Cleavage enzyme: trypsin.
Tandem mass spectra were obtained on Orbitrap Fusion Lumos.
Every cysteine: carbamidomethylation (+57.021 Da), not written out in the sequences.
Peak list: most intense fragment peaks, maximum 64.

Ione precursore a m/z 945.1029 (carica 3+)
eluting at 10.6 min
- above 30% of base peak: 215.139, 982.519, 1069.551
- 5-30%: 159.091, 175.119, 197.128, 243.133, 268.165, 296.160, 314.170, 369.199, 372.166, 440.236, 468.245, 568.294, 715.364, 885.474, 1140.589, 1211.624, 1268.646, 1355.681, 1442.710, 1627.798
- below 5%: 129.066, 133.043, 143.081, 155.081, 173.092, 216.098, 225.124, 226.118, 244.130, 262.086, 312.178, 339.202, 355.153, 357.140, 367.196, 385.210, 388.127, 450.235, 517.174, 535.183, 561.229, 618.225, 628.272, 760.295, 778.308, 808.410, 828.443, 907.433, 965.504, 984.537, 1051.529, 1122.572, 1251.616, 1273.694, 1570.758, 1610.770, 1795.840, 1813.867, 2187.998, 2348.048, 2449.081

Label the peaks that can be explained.
175.119 = y1 +R, 312.178 = y2 +H, 369.199 = y3 +G, 440.236 = y4 +A, 568.294 = y5 +Q, 715.364 = y6 +F, 828.443 = y7 +L, 885.474 = y8 +G, 982.519 = y9 +P, 1069.551 = y10 +S, 1140.589 = y11 +A, 1211.624 = y12 +A, 1268.646 = y13 +G, 1355.681 = y14 +S, 1442.710 = y15 +S, 1570.758 = y16 +Q, 1627.798 = y17 +G, 1813.867 = y18 +W, 907.433 = y18²⁺, 2187.998 = y22, 2348.048 = y23 +C, 2449.081 = y24 +T, 243.133 = b2 +EI, 314.170 = b3 +A, 385.210 = b4 +A, 1122.572 = y11-H2O, 1251.616 = y13-NH3, 1610.770 = y17-NH3, 225.124 = b2-H2O, 296.160 = b3-H2O, 367.196 = b4-H2O, 468.245 = b5-H2O, 628.272 = b6-H2O, 215.139 = a2, 129.066 = int(GA), 143.081 = int(AA), 155.081 = int(PG), 173.092 = int(AT), 216.098 = int(QS), 226.118 = int(AAT-H2O), 244.130 = int(AAT), 262.086 = int(TC), 268.165 = int(PGL), 372.166 = int(WGQ), 133.043 = immonium C(cam), 159.091 = immonium W

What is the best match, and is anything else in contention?
EIAATCSGTEWGQSSGAASPGLFQAGHR, almost certain